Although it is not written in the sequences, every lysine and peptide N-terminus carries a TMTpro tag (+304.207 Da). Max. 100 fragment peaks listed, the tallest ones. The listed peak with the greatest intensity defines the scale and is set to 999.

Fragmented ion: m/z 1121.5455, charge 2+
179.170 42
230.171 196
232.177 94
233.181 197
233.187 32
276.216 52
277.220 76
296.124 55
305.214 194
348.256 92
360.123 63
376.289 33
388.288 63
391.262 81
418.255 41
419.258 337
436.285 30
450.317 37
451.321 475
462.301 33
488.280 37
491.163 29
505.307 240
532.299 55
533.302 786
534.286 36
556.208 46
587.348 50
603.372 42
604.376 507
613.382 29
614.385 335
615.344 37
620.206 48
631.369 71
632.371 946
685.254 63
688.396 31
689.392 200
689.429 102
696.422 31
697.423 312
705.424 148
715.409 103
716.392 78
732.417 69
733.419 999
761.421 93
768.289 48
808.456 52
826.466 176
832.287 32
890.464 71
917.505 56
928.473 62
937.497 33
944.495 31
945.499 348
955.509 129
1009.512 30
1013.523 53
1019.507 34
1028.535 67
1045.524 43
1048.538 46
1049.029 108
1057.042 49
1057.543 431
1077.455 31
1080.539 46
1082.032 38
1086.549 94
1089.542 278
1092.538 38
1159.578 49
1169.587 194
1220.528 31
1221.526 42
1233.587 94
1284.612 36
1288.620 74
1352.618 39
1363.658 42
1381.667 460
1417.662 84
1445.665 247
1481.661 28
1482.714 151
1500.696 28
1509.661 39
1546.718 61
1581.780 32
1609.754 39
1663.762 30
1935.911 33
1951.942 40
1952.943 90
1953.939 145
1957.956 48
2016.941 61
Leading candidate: NNVTPDM[Oxidation]MEEM[Oxidation]YK, probability 90% or NNVTPDMM[Oxidation]EEM[Oxidation]YK, probability 5%
Error: +6.8 ppm
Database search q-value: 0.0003
Protein match: Large ribosomal subunit protein uL18 (Rpl5, P47962)
Neutral mass: 2241.076 Da
Order not shown by the fragments: P5-D6
Ions assigned (best match): 305.214: cleaved tag; 360.123: PDM[Oxidation] internal; 391.262: a(1); 419.258: b(1); 451.321: y(1); 491.163: PDM[Oxidation]M internal; 505.307: a(2); 533.302: b(2); 604.376: a(3); 614.385: y(2); 615.344: b(3)-17; 620.206: PDM[Oxidation]ME internal; 632.371: b(3); 697.423: y(3)-64; 705.424: a(4); 715.409: b(4)-18; 716.392: b(4)-17; 733.419: b(4); 761.421: y(3); 826.466: y(4)-64; 890.464: y(4); 917.505: a(6); 928.473: b(6)-17; 945.499: b(6); 955.509: y(5)-64; 1019.507: y(5); 1028.535: b(7)-64; 1086.549: y(6)-64; 1089.542: prec-64^2; 1092.538: b(7); 1159.578: b(8)-64; 1233.587: y(7)-64; 1288.620: b(9)-64; 1352.618: b(9); 1417.662: b(10)-64; 1445.665: y(9)-64; 1481.661: b(10); 1509.661: y(9); 1546.718: y(10)-64

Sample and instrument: The sample derives from Mus musculus. Sample details: run type: fraction series; material: liver; fraction: 22. Digestion enzyme: trypsin. Mass spectrometer Orbitrap Exploris 480, fragmentation HCD.